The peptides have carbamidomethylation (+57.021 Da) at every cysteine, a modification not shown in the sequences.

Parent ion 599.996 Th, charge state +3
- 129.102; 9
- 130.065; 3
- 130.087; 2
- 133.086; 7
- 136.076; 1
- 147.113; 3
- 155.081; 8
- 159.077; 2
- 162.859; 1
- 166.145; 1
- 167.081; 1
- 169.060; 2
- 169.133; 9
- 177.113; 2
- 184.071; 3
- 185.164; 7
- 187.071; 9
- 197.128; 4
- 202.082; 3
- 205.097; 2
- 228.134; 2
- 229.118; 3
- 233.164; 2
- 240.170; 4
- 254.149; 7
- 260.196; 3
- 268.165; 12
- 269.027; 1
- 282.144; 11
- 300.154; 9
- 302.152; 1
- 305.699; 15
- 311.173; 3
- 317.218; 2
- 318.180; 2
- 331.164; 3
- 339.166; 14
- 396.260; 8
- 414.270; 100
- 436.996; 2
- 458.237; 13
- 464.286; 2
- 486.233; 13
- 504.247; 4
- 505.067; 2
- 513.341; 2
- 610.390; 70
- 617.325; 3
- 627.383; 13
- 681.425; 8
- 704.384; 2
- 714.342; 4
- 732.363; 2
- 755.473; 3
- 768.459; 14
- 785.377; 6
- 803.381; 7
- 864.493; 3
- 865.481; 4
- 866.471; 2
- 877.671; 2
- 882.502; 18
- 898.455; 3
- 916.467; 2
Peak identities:
147.113  y1 +K
260.196  y2 +I
317.218  y3 +G
414.270  y4 +P
513.341  y5 +V
610.390  y6 +P
305.699  y6 2+
681.425  y7 +A
768.459  y8 +S
882.502  y9 +N
187.071  b2 +EG
300.154  b3 +L
504.247  b5 +GF
617.325  b6 +L
732.363  b7 +D
803.381  b8 +A
916.467  b9 +L
129.102  y1-H2O
130.087  y1-NH3
396.260  y4-H2O
864.493  y9-H2O
865.481  y9-NH3
169.060  b2-H2O
282.144  b3-H2O
339.166  b4-H2O
486.233  b5-H2O
714.342  b7-H2O
785.377  b8-H2O
898.455  b9-H2O
159.077  a2
155.081  int(PG)
169.133  int(PV-CO)
184.071  int(NS-H2O)
197.128  int(PV)
202.082  int(NS)
205.097  int(GF)
228.134  int(LN)
229.118  int(LD)
254.149  int(VPG)
268.165  int(APV)
318.180  int(LGF)
464.286  int(PVPGI)
Possible peptides:
#1 EGLGFLDALNSAPVPGIK: 0.99
Modified residues: none; Molecular formula: C82H132N20O25; Theoretical neutral mass: 1796.9672 Da; Measured neutral mass: 1796.966 Da; Residues the ladder does not order: E1-G2, G4-F5

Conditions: Sample: Homo sapiens. Conditions of this sample: strain: K562; treatment: none (nuclear proteome); extract: nuclear extract, FASP digest; method: label-free, SAX fractionation; fraction: SAX pH 6. Fragmented by HCD.